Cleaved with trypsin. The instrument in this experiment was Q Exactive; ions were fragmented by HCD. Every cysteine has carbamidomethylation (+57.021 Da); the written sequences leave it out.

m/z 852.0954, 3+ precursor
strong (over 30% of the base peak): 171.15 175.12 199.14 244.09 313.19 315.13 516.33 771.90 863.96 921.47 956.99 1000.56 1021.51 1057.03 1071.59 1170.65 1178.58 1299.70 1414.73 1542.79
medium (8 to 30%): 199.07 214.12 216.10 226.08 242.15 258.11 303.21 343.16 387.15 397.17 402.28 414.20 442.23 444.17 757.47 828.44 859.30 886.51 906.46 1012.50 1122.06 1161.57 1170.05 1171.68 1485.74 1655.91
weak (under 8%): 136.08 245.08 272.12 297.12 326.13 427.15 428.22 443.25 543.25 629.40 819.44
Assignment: VVNEAEADALGADEVANEQINVKR
Assignment confidence: near certain
Modifications: none
Molecular formula: C106H176N32O41
Calculated mass: 2553.2671 Da
Error: -1.1 ppm
Intensity explained: 87%
Bond coverage: 19 of 23
Order taken from the database: G11-A12, E14-V15, Q19-I20
Explained peaks: 171.15 a2, 175.12 y1, 199.14 b2, 214.12 int VN, 216.10 int NE-CO, 226.08 int NE-H2O, 242.15 int QI, 244.09 int NE, 245.08 int DE, 258.11 int EQ, 272.12 int AEA, 297.12 int NEA-H2O, 303.21 y2, 313.19 b3, 315.13 int NEA, 343.16 int VNE, 387.15 int AEAD, 402.28 y3, 414.20 int VNEA, 442.23 b4, 444.17 int NEAE, 516.33 y4, 757.47 y6, 771.90 y14++, 819.44 y15-H2O++, 828.44 y15++, 863.96 y16++, 886.51 y7, 921.47 y17++, 956.99 y18++, 1000.56 y8, 1012.50 b10, 1021.51 y19++, 1057.03 y20++, 1071.59 y9, 1178.58 y22++, 1299.70 y11, 1414.73 y12, 1542.79 y14